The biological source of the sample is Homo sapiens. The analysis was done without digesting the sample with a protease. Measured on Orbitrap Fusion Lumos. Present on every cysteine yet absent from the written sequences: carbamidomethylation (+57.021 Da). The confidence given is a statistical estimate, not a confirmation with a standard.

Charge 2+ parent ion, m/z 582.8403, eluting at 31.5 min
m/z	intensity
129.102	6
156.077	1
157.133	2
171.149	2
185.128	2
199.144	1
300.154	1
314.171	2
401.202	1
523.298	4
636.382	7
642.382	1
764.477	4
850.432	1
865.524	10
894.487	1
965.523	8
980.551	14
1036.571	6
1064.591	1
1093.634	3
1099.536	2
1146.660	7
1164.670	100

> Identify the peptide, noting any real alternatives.
- ALDTKIGRYK [0.99]

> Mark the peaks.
{"y1-H2O": 129.10, "a2": 157.13, "b2": 185.13, "b3": 300.15, "b4": 401.20, "y4": 523.30, "y5": 636.38, "b6": 642.38, "y6": 764.48, "y7": 865.52, "y8": 980.55, "y9": 1093.63, "precursor": 1164.67}

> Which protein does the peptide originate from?
SWI/SNF-related matrix-associated actin-dependent regulator of chromatin subfamily A member 5 (SMARCA5, O60264), residues 920 to 929.

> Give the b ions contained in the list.
b2, b3, b4 and b6.

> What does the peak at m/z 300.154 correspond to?
m/z 300.154 represents b3, namely the first 3 residues (ALD), charge 1+.

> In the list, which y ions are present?
y4, y5, y6, y7, y8 and y9.